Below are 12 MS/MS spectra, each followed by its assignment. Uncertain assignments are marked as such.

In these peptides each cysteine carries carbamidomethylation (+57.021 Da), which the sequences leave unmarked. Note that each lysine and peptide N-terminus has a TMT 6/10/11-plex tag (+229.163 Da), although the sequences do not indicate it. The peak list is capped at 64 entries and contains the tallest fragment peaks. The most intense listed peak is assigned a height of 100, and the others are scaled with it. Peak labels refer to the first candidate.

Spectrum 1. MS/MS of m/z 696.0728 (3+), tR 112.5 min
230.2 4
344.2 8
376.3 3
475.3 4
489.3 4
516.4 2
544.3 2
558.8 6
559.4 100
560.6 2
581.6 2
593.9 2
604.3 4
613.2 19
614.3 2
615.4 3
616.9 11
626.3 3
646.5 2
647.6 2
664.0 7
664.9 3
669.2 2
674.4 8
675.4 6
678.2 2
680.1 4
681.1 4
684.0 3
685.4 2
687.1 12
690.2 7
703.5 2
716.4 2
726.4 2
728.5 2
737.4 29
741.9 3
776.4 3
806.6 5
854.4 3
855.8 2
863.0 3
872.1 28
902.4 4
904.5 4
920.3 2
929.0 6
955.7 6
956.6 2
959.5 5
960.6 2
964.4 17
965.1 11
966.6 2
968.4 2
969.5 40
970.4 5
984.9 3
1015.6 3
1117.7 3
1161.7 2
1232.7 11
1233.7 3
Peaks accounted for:
376.3 y1 +K
475.3 y2 +V
604.3 y3 +E
703.5 y4 +V
1117.7 y6 +GK
559.4 y6++
1232.7 y7 +N[Deamidated]
616.9 y7++
737.4 y9++ +LQ
872.1 y12++ +PGD
344.2 b1 +N
613.2 b4 +PGD
726.4 b5 +L
854.4 b6 +Q
969.5 b7 +N[Deamidated]
741.9 b10++ +GKV
806.6 b11++ +E
614.3 b4 isotope
970.4 b7 isotope
1233.7 y7 isotope
Suggested sequence: NPGDLQN[Deamidated]GKVEVK, 99%
Mods: deamidation on N7; Monoisotopic mass: 2085.2039 Da; Neutral mass: 2085.197 Da; Order taken from the database: P2-D4, G8-K9

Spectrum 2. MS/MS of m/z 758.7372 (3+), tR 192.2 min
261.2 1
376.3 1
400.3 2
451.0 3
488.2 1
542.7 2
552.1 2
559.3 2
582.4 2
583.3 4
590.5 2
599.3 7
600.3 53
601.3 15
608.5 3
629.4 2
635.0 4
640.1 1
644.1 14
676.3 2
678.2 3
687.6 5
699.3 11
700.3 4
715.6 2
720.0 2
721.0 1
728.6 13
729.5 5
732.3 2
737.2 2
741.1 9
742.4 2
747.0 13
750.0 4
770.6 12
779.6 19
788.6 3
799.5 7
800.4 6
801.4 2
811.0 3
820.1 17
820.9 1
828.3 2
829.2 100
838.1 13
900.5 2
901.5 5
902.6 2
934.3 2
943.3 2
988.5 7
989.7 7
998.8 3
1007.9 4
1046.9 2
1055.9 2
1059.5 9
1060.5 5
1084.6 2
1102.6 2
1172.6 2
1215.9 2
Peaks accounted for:
600.3 y5
699.3 y6 +V
901.5 y8 +TT
988.5 y9 +S
1059.5 y10 +A
1172.6 y11 +I
629.4 b4
799.5 b6 +VA
900.5 b7 +T
1102.6 b9 +N[Deamidated]S
608.5 b10++ +I
644.1 b11++ +A
687.6 b12++ +S
788.6 b14++ +TT
838.1 b15++ +V
583.3 y5-NH3
1084.6 b9-H2O
599.3 b10-H2O++
635.0 b11-H2O++
779.6 b14-H2O++
829.2 b15-H2O++
728.6 b5 or b13-H2O++
601.3 y5 isotope
700.3 y6 isotope
902.6 y8 isotope
1060.5 y10 isotope
Suggested sequence: IQASVATN[Deamidated]SIASTTVPLENQ, 95%
Mods: deamidation on N8; Monoisotopic mass: 2273.1954 Da; Neutral mass: 2273.190 Da; Order taken from the database: I1-S4, V5-A6, N8-S9, P16-Q20

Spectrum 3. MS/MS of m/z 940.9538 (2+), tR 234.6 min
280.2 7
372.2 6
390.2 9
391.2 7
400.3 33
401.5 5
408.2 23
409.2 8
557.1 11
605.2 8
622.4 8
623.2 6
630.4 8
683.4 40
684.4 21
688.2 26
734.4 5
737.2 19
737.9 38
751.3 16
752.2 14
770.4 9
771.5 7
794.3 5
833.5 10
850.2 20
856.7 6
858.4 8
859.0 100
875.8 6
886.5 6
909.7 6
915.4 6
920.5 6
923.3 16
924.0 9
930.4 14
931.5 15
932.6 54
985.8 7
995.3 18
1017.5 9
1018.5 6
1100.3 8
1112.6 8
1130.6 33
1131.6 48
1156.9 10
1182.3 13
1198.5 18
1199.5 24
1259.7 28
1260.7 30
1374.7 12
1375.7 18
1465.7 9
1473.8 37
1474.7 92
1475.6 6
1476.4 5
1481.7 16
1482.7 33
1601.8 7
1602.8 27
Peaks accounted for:
280.2 y2 +NF
408.2 y3 +Q
622.4 y5 +DV
751.3 y6 +E
1198.5 y10
1481.7 y12 +PW
400.3 b2 +GL
683.4 b4 +PW
770.4 b5 +S
930.4 b6 +C
1017.5 b7 +S
1130.6 b8 +I
1259.7 b9 +E
1374.7 b10 +D
1473.8 b11 +V
1601.8 b12 +Q
390.2 y3-H2O
605.2 y5-NH3
734.4 y6-NH3
1112.6 b8-H2O
372.2 a2
401.5 b2 isotope
409.2 y3 isotope
684.4 b4 isotope
1018.5 b7 isotope
Suggested sequence: GLPWSCSIEDVQNF, 99%
Mods: only the fixed ones; Monoisotopic mass: 1879.8977 Da; Neutral mass: 1879.893 Da; Cleavage: one end was not made by the enzyme; Order taken from the database: G1-L2, P3-W4, N13-F14

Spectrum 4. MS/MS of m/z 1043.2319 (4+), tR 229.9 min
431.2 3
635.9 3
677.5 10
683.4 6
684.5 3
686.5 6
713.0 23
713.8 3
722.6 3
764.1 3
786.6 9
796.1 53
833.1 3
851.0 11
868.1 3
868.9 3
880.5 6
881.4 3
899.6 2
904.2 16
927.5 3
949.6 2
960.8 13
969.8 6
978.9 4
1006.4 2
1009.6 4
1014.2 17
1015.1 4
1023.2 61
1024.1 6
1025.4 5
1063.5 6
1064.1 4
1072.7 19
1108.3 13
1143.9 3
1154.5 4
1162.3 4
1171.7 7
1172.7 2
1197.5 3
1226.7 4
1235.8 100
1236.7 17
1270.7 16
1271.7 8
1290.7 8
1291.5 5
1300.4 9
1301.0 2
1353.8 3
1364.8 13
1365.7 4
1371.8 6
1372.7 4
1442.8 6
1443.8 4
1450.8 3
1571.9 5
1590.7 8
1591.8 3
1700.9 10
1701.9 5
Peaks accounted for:
1154.5 y10
1590.7 y14
796.1 y14++
1023.2 y18++
1072.7 y19++ +V
1108.3 y20++ +A
1235.8 y23++ +PSA
1300.4 y24++ +E
1364.8 y25++ +E
1450.8 y27++ +TA
683.4 b5
927.5 b7 +DE
1171.7 b9 +DE
1270.7 b10 +V
1371.8 b11 +T
1442.8 b12 +A
1571.9 b13 +E
786.6 b13++
1700.9 b14 +E
851.0 b14++
1290.7 b23++
1353.8 b11-H2O
1014.2 b18++ or y18-H2O++
684.5 b5 isotope
1172.7 b9 isotope
1271.7 b10 isotope
1372.7 b11 isotope
1443.8 b12 isotope
1591.8 y14 isotope
1701.9 b14 isotope
Suggested sequence: LGLGIDEDEVTAEEPSAAVPDEIPPLEGDEDASRM[Oxidation]EE, 90%
Mods: oxidation on M35; Monoisotopic mass: 4168.9208 Da; Neutral mass: 4168.898 Da; Cleavage: one end was not made by the enzyme; Order taken from the database: L1-I5, D6-E7, D8-E9, P15-A17, P20-I23, P24-E27, G28-E37

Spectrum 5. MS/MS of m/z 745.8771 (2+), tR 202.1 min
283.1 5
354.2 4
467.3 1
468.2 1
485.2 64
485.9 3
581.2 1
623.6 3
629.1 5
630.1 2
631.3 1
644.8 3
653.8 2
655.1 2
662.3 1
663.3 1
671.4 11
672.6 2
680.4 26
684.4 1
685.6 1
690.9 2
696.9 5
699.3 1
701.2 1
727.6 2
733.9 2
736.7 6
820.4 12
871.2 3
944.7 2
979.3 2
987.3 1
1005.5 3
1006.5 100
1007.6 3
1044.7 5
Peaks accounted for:
485.2 y5
671.4 y6 +W
820.4 b5
1006.5 b6 +W
1007.6 b6 isotope
Suggested sequence: ETCSLWPGQAL, 85% / anything else, 15%
Mods: only the fixed ones; Monoisotopic mass: 1489.7438 Da; Neutral mass: 1489.740 Da; Cleavage: one end was not made by the enzyme; Order taken from the database: E1-L5, P7-L11

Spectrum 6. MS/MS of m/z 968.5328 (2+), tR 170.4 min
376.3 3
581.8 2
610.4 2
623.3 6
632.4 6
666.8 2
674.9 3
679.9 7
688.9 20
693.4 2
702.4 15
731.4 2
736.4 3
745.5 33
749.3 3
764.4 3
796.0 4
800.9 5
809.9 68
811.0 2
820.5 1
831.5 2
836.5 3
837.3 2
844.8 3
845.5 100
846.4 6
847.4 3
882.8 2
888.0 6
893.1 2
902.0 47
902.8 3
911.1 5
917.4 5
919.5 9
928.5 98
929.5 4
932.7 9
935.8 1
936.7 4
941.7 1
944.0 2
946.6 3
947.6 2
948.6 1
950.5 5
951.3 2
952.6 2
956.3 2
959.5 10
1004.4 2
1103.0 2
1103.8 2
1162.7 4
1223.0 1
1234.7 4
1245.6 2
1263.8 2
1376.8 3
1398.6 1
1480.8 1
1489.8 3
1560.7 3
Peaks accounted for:
932.7 y9
1234.7 y13
702.4 b2 +KD
917.4 b5 +GSA
1004.4 b6 +S
1162.7 b8 +GT
1263.8 b9 +T
1376.8 b10 +L
688.9 b10++
1489.8 b11 +L
745.5 b11++
809.9 b12++ +E
845.5 b13++ +A
902.0 b14++ +L
1245.6 b9-H2O
959.5 precursor-H2O++
Suggested sequence: KDGSASGTTLLEALD, 99%
Mods: only the fixed ones; Monoisotopic mass: 1935.0566 Da; Neutral mass: 1935.051 Da; Cleavage: one end was not made by the enzyme; Order taken from the database: K1-D2, G3-A5, G7-T8

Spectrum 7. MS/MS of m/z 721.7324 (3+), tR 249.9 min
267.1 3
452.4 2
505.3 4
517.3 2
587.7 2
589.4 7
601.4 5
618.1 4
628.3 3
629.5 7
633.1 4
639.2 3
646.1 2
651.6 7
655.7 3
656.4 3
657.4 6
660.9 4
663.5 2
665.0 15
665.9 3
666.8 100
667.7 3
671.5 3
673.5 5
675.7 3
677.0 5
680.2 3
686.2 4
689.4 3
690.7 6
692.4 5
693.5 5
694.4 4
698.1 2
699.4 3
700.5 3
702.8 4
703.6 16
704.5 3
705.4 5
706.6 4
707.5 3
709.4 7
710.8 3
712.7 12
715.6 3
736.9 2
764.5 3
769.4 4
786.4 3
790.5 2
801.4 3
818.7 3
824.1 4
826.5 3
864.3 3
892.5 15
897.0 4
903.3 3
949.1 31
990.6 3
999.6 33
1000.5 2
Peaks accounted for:
267.1 y2 +TF
517.3 y4 +HL
790.5 b6
892.5 b15++
949.1 b16++ +L
999.6 b17++ +T
Suggested sequence: AATFGLILDDVSLTHLTF, 99%
Mods: only the fixed ones; Monoisotopic mass: 2162.1826 Da; Neutral mass: 2162.175 Da; Cleavage: one end was not made by the enzyme; Order taken from the database: A1-L6, I7-T14

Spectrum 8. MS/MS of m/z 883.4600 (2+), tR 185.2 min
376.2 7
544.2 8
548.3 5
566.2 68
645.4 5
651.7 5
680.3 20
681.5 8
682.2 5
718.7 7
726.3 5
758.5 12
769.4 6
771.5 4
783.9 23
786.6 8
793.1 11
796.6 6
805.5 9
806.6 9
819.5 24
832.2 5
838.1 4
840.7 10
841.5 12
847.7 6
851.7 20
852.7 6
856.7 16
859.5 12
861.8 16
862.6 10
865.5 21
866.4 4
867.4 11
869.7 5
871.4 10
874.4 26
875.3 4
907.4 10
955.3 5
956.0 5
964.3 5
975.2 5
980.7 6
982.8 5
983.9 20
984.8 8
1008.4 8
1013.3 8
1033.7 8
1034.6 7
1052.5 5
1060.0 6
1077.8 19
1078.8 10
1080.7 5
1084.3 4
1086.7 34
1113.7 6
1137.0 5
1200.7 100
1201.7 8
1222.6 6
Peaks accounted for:
566.2 y5
680.3 y6 +N
907.4 y8 +NL
1008.4 y9 +T
1222.6 y11 +TL
544.2 b3 +NSI
645.4 b4 +T
758.5 b5 +L
859.5 b6 +T
1086.7 b8 +NL
1200.7 b9 +N
548.3 y5-H2O
841.5 b6-H2O
874.4 precursor-H2O++
1201.7 b9 isotope
Suggested sequence: NSITLTNLNPGTEY, 99%
Mods: only the fixed ones; Monoisotopic mass: 1764.9097 Da; Neutral mass: 1764.905 Da; Cleavage: one end was not made by the enzyme; Order taken from the database: N1-I3, N7-L8, P10-Y14

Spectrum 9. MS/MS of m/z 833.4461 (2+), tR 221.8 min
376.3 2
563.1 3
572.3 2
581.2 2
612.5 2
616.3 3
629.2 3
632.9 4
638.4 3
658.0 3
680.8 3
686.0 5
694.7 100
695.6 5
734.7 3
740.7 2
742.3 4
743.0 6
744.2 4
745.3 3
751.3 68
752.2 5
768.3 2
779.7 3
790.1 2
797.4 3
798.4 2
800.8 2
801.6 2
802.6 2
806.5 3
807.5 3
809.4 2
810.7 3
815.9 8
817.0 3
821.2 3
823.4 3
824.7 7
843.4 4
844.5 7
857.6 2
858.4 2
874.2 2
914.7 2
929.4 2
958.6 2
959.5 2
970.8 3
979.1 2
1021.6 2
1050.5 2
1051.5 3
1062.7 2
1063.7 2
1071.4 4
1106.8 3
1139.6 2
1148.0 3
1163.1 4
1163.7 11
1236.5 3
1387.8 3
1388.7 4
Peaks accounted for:
823.4 y7
616.3 b4
843.4 b6 +QV
958.6 b7 +D
1387.8 b11
Suggested sequence: GETVQVDTTNILF, 75% / anything else, 25%
Neutral mass: 1664.878 Da

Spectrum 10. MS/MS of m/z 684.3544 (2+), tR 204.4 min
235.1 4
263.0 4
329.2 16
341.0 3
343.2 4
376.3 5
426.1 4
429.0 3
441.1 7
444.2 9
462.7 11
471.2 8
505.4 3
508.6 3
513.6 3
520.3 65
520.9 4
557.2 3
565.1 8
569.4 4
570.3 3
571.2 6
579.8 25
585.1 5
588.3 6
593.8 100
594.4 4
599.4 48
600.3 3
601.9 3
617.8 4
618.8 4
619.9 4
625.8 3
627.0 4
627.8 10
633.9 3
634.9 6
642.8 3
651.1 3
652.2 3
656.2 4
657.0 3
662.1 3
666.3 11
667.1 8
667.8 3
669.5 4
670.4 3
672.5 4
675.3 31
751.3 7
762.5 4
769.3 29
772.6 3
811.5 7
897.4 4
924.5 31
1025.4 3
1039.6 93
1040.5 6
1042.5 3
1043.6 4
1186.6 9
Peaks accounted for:
329.2 y2 +FY
444.2 y3 +D
557.2 y4 +L
769.3 y6 +PD
897.4 y7 +Q
1025.4 y8 +Q
343.2 b1 +I
471.2 b2 +Q
599.4 b3 +Q
811.5 b5 +PD
924.5 b6 +L
1039.6 b7 +D
1186.6 b8 +F
426.1 y3-H2O
751.3 y6-H2O
675.3 precursor-H2O++
600.3 b3 isotope
1040.5 b7 isotope
Suggested sequence: IQQPDLDFY, 99%
Mods: only the fixed ones; Monoisotopic mass: 1366.6972 Da; Neutral mass: 1366.694 Da; Cleavage: one end was not made by the enzyme; Order taken from the database: P4-D5

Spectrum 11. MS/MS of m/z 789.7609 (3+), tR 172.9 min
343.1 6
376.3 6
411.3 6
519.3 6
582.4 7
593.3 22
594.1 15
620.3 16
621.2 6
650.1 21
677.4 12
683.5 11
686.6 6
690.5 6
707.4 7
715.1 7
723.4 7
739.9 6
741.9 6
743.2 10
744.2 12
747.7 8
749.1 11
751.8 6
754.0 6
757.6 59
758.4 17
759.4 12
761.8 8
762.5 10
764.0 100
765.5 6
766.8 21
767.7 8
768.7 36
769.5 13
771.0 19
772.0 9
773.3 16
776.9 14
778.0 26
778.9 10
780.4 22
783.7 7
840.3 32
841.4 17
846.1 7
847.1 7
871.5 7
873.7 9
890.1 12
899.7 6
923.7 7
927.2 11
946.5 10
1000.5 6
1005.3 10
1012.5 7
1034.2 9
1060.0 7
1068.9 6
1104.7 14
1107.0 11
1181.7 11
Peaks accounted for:
376.3 y1 +K
620.3 y3 +PF
677.4 y4 +G
840.3 y5 +Y
1181.7 y8 +ILD
927.2 y14++
1012.5 y16++ +GN
343.1 b1 +L
650.1 b10++
764.0 b12++ +LD
873.7 b14++ +YG
593.3 b9++ or b4-H2O
621.2 y3 isotope
841.4 y5 isotope
Suggested sequence: LGNPSRSEDILDYGPFK picked at isotope +1, 99%
Mods: only the fixed ones; Monoisotopic mass: 2365.2684 Da; Neutral mass: 2366.261 Da (M+1 peak); Order taken from the database: G2-N3, P4-D9, L11-D12, P15-F16

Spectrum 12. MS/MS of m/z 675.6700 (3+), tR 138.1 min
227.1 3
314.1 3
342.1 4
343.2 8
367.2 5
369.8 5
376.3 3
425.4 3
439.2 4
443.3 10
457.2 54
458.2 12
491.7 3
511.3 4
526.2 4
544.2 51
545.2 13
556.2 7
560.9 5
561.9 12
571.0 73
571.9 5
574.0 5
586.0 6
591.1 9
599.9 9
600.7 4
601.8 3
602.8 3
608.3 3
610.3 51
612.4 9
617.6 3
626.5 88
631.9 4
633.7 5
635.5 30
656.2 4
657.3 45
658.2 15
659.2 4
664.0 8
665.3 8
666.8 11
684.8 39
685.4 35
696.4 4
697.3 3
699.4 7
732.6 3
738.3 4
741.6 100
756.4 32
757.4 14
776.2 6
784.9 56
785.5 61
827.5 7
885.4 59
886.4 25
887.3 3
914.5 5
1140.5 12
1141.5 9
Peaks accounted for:
342.1 y3 +GEH
457.2 y4 +N[Deamidated]
544.2 y5 +S
657.3 y6 +I
756.4 y7 +V
827.5 y8 +A
914.5 y9 +S
1140.5 y11 +PE
571.0 y11++
664.0 y13++ +GE
343.2 b1 +L
511.3 b3 +PA
612.4 b4 +T
699.4 b5 +S
885.4 b7 +GE
443.3 b7++
556.2 b9++ +PE
599.9 b10++ +S
684.8 b12++ +AV
741.6 b13++ +I
784.9 b14++ +S
439.2 y4-H2O
526.2 y5-H2O
738.3 y7-H2O
561.9 y11-H2O++
591.1 b10-H2O++
626.5 b11-H2O++ or y12-H2O++
635.5 b11++ or y12++
458.2 y4 isotope
545.2 y5 isotope
658.2 y6 isotope
757.4 y7 isotope
886.4 b7 isotope
1141.5 y11 isotope
Suggested sequence: LPATSGEPESAVISN[Deamidated]GEH, 95%
Mods: deamidation on N15; Monoisotopic mass: 2023.9901 Da; Neutral mass: 2023.988 Da; Order taken from the database: P2-A3, G6-E7, P8-E9, G16-H18

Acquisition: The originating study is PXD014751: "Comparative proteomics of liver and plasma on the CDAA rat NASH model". Source species: Rattus norvegicus. Rats were fed a choline-deficient L-amino acid-defined (CDAA) diet with cholesterol to induce NASH or a choline-supplemented (CSAA) control diet, and liver and plasma were profiled by TMT proteomics at 12 weeks to find fibrosis-predictive plasma biomarkers. Healthy and diseased animals were distributed equally across TMT plexes, and the results were integrated with liver RNA-Seq and histology. Conditions of this sample: strain: Han Wistar (RjHan:WI); time: 12 weeks on diet; diet: CDAA and CSAA animals mixed in one TMT plex. Digest: trypsin. Setup: Orbitrap Fusion Lumos, CID. Expect fragment mass errors of up to 0.5 m/z.